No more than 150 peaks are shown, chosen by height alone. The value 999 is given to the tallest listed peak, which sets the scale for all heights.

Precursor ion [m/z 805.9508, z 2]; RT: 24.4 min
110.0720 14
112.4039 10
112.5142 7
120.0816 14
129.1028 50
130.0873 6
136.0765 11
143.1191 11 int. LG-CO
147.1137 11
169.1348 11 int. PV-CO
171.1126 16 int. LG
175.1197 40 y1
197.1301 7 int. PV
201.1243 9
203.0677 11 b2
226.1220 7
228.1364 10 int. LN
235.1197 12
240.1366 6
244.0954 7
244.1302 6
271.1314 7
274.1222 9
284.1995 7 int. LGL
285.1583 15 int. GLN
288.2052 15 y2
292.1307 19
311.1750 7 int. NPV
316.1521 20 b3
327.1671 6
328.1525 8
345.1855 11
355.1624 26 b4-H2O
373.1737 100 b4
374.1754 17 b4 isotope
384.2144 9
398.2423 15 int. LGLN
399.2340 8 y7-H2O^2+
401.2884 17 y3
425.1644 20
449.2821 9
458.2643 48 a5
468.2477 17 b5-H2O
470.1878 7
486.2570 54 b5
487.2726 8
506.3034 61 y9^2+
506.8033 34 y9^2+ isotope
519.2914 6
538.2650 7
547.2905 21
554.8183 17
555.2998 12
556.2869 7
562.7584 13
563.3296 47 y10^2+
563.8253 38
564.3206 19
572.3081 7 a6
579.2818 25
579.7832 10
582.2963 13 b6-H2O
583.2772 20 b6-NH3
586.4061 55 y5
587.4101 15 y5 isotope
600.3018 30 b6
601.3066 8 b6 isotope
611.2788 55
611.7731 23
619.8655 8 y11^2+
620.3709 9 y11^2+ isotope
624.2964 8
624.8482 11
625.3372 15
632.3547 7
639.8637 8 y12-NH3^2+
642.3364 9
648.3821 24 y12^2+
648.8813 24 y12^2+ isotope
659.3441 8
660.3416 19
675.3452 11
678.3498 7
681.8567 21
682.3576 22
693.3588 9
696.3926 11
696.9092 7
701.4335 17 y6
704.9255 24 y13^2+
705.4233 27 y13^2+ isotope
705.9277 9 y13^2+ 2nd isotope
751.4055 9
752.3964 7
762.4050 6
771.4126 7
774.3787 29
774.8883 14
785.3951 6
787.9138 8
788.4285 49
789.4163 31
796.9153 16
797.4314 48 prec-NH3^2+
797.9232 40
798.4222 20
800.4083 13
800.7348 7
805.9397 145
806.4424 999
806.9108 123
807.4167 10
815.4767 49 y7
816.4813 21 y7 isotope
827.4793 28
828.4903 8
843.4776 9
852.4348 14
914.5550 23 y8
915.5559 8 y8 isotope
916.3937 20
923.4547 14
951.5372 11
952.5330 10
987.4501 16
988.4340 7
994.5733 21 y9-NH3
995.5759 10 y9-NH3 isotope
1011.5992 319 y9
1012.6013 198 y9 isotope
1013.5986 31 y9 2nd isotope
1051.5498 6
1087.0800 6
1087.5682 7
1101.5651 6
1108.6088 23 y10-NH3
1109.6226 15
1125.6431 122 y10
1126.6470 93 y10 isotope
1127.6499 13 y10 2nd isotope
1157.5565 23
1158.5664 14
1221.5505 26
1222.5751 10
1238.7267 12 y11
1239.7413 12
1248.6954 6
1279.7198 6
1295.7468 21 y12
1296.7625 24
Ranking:
1. SDLGLNPVNDGKIIR	near certain, 99%
PTMs: none
Calculated monoisotopic mass: 1609.8788 Da
Mass error: +5.1 ppm
Cleavages seen: 12 of 14
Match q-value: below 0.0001
Protein: Ribosome-recycling factor (frr, Q72DQ9)
Residues: 86-100
Organism: Nitratidesulfovibrio vulgaris
Neutral mass: 1609.887 Da
Order not fixed by the main ion series: S1-D2, G11-K12

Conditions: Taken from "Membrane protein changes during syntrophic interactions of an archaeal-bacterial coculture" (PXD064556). Species in the dataset: Nitratidesulfovibrio vulgaris str. Hildenborough and Methanococcus maripaludis S2. Experimental condition: material: whole cells; medium: CCMA medium, anaerobic, 37 °C; time: stationary phase. Proteolysis: trypsin. Acquired on Orbitrap Exploris 480 with HCD.